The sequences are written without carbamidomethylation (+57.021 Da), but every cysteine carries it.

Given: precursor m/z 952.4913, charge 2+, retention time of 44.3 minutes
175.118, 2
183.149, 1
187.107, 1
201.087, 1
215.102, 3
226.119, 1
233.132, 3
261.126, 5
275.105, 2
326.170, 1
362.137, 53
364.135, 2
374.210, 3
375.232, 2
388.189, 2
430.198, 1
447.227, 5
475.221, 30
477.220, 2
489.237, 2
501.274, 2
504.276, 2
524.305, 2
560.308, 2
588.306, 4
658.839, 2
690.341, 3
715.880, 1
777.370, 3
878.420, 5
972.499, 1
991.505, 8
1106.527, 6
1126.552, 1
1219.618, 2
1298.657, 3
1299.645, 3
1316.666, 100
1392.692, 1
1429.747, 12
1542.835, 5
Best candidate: DVM[Oxidation]ILPLDLTSGEESLR [near certain, 99%]
Modifications: oxidation on M3; Monoisotopic mass: 1902.9608 Da; Protein match: Uncharacterized protein LOC107767664 isoform X1 (LOC107767664, A0A1S3XQT6); Observed mass: 1902.968 Da; Order not shown by the fragments: D1-V2, G12-E13, S15-L16
Peak labels: y1 (175.118) | a2 (187.107) | b2 (215.102) | M[Oxidation]I-CO internal (233.132) | M[Oxidation]I internal (261.126) | PLD internal (326.170) | b3 (362.137) | M[Oxidation]IL internal (374.210) | y3 (375.232) | a4 (447.227) | b4 (475.221) | y4 (504.276) | b5-CH4SO (524.305) | a5 (560.308) | b5 (588.306) | y12++ (658.839) | y6 (690.341) | y7 (777.370) | y8 (878.420) | y9 (991.505) | y10 (1106.527) | y11 (1219.618) | y12-H2O (1298.657) | y12-NH3 (1299.645) | y12 (1316.666) | y13 (1429.747) | y14 (1542.835)

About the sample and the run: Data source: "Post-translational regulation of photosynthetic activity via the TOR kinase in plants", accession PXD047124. The sample was taken from Nicotiana benthamiana. Sample details: material: leaf; treatment: biotin labelling; extract: streptavidin enrichment of biotinylated proteins. enzyme=trypsin. Instrument: Q Exactive (fragmentation by HCD).